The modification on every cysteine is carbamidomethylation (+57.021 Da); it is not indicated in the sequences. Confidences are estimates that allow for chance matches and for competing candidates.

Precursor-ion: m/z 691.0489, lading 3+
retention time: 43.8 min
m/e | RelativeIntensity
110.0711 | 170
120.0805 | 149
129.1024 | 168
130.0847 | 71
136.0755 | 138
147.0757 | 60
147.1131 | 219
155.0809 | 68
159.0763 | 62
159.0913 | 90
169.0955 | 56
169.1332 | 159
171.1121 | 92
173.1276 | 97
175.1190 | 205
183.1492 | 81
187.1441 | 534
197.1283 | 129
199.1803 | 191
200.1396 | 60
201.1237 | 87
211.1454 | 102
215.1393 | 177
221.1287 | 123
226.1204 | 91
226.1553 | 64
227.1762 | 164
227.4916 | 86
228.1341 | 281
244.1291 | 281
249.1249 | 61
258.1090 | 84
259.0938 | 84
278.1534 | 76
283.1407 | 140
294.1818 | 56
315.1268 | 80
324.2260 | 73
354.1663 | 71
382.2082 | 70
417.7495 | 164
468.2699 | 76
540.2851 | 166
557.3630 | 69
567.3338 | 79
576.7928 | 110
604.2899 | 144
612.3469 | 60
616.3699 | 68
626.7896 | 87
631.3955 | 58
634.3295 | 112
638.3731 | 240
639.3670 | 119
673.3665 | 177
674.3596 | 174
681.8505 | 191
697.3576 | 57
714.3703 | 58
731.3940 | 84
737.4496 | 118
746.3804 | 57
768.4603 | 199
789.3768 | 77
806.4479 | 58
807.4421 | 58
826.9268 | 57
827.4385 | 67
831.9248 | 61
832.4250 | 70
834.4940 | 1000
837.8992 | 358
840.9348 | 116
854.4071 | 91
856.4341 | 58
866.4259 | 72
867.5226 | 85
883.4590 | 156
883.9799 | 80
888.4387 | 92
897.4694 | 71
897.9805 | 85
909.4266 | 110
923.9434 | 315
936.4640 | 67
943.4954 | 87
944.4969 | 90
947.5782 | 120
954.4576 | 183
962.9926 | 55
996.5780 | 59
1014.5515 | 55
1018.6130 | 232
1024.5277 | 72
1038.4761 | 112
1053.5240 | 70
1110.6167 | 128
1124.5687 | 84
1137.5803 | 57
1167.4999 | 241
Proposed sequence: GPQVTVDGEAVALPVAVGHVR
Reliability: 0.99
PTMs: none | Elemental formula: C91H151N27O28 | Mass error: +1.3 ppm | Bonds covered: 13 of 20 | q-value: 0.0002 | Protein match: Fc gamma binding protein (FCGBP, A0AAA9SGY6) | Residues: 2521-2541 | Measured neutral mass: 2070.125 Da | Stretches of unproven order: G1-P2, T5-D7, G8-A10, G18-V20
Annotated peaks:
- H immonium, 110.07
- b2, 155.08
- y1, 175.12
- y4-17(2+), 226.12
- int(AVG), 228.13
- int(GEA), 258.11
- b3, 283.14
- b4, 382.21
- y8(2+), 417.75
- y4, 468.27
- y5, 567.33
- y6, 638.37
- b7, 697.36
- y7, 737.45
- y8, 834.49
- y9, 947.58
- b10, 954.46
- y10, 1018.61
- b11, 1053.52
- b12, 1124.57

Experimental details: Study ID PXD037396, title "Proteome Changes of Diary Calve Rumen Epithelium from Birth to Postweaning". Sample origin: Bos taurus. Recorded for this sample: strain: Holstein; material: rumen epithelium. enzyme=trypsin. MS/MS on Q Exactive HF, fragmentation by HCD.